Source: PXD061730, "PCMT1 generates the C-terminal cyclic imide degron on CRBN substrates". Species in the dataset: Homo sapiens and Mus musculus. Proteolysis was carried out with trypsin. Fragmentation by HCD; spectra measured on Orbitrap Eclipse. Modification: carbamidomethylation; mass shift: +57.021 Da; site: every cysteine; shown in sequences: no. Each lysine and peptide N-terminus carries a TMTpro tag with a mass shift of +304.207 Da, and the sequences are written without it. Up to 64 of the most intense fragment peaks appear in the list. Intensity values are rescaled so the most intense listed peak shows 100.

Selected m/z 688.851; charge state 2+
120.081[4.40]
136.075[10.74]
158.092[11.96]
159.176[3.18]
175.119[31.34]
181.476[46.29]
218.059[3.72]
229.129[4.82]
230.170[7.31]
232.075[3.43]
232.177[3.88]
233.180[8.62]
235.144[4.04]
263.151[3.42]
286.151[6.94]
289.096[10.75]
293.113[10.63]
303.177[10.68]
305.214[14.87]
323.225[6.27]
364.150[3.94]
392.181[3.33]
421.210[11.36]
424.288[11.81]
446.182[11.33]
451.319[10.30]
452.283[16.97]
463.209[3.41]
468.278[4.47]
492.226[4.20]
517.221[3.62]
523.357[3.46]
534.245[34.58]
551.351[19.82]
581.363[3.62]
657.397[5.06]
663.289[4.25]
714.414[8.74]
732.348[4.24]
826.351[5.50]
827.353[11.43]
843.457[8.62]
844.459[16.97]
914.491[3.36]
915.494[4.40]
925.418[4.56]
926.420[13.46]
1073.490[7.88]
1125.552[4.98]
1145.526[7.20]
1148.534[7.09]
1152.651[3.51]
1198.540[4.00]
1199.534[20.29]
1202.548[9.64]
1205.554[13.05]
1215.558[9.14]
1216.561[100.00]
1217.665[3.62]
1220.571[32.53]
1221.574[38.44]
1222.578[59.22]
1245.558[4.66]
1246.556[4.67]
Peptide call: FVYEACGAR
Match probability: 99%
Modifications: only the fixed ones
Residues the ladder does not order: G7-A8
Annotated peaks:
y1 175.119
y3 303.177
y4 463.209
y5 534.245
y6 663.289
y7 826.351
y8 925.418
b1 452.283
b2 551.351
b3 714.414
b4 843.457
b5 914.491
y1-NH3 158.092
y2-NH3 229.129
y3-NH3 286.151
y4-NH3 446.182
y5-NH3 517.221
a1 424.288
a2 523.357
int. ACG 289.096
int. YEA 364.150
int. VYE 392.181
Imm-F 120.081
Imm-Y 136.075
tag ion 305.214